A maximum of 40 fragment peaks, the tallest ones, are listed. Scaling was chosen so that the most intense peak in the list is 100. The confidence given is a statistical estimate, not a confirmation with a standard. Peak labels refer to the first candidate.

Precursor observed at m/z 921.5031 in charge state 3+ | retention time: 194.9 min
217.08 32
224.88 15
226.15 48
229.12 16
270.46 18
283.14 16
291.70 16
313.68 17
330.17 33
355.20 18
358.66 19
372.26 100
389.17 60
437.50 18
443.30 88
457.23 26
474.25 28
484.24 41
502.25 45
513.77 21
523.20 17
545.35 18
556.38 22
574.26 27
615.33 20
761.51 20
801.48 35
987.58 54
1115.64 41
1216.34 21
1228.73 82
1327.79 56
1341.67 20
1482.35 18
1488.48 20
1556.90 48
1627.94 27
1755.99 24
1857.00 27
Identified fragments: int TD = 217.08, int PK = 226.15, int DL = 229.12, int TDL = 330.17, y3 = 372.26, b4 = 389.17, y4 = 443.30, a5 = 474.25, b5-H2O = 484.24, b5 = 502.25, y5 = 556.38, b6 = 615.33, y8 = 801.48, y10 = 987.58, y11 = 1115.64, y12 = 1228.73, y13 = 1327.79, y15 = 1556.90, y16 = 1627.94, y18 = 1755.99
Candidates:
1. TATDLIGSFTGAATQVLQSVSSAIAPKK | 0.99
Mods: none; Monoisotopic mass: 2761.4862 Da; Share of listed intensity explained: 71%; Bond coverage: 14 of 27; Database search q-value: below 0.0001; Observed mass: 2761.487 Da; Order taken from the database: T1-D4, G7-T10, G11-A12, T14-Q15, S19-V20, S21-A23, P26-K28

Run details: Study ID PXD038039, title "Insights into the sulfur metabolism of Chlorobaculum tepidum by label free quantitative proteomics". Sample species: Chlorobaculum tepidum TLS. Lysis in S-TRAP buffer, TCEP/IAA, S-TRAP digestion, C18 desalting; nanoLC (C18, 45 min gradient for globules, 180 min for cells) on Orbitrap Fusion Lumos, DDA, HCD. The sample: material: whole cell lysate; time: 40 hours post incubation. The proteins were cleaved with trypsin. Spectra were acquired by HCD fragmentation.